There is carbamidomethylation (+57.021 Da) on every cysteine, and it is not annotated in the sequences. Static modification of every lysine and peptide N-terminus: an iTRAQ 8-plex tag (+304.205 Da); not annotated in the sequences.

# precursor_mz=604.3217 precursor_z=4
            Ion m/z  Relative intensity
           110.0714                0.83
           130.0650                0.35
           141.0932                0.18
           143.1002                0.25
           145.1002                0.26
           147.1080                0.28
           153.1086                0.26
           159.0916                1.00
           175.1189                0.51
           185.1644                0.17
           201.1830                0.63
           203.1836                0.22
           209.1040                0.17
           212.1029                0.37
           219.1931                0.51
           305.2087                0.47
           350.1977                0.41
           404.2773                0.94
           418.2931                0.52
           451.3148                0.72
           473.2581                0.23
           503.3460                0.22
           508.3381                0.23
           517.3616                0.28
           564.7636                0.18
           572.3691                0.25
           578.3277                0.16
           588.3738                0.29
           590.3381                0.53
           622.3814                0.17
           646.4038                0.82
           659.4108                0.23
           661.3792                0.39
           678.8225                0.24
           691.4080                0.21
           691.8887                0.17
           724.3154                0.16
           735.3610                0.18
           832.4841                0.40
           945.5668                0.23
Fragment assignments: 159.0916 immonium W, 175.1189 y1, 350.1977 y6²⁺, 418.2931 b1, 517.3616 b2, 564.7636 y10²⁺, 646.4038 b3, 678.8225 y12²⁺, 735.3610 y13²⁺, 832.4841 b4, 945.5668 b5
Proposed sequence: LVEWIIVQ(deam)CGPDVGRPDR 95%
Elemental formula: C100[13C]7H172N29[15N]O31S; Calculated monoisotopic mass: 2413.2731 Da; Error: -6.4 ppm; Cleavages seen: 9 of 17; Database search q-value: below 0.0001; Species: Homo sapiens; Neutral mass: 2413.258 Da

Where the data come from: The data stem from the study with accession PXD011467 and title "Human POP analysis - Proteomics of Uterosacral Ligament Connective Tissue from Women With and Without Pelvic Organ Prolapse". The sample analysed here came from Homo sapiens. Recorded for this sample: material: uterosacral ligament connective tissue. Digestion of the proteins employed trypsin. The measurements were made on Q Exactive.